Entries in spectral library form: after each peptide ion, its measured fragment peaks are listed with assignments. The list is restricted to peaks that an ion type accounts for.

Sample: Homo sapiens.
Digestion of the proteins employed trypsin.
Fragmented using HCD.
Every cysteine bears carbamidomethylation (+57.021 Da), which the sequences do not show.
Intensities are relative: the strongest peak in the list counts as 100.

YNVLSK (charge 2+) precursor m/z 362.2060
<peaks>
129.103 -> 15 = y1-H2O
130.087 -> 7 = y1-NH3
136.076 -> 100 = Y immonium
147.113 -> 12 = y1
185.165 -> 2 = int VL-CO
186.124 -> 2 = int NV-CO
213.160 -> 2 = int VL
214.119 -> 5 = int NV
215.140 -> 3 = y4-NH3++
216.135 -> 9 = y2-H2O
234.146 -> 40 = y2
250.120 -> 4 = a2
261.088 -> 13 = b2-NH3
278.115 -> 37 = b2
327.204 -> 4 = int NVL
329.217 -> 1 = y3-H2O
347.230 -> 24 = y3
377.182 -> 7 = b3
446.299 -> 48 = y4
543.316 -> 21 = y5-NH3
560.343 -> 35 = y5
</peaks>
Confidence: 0.99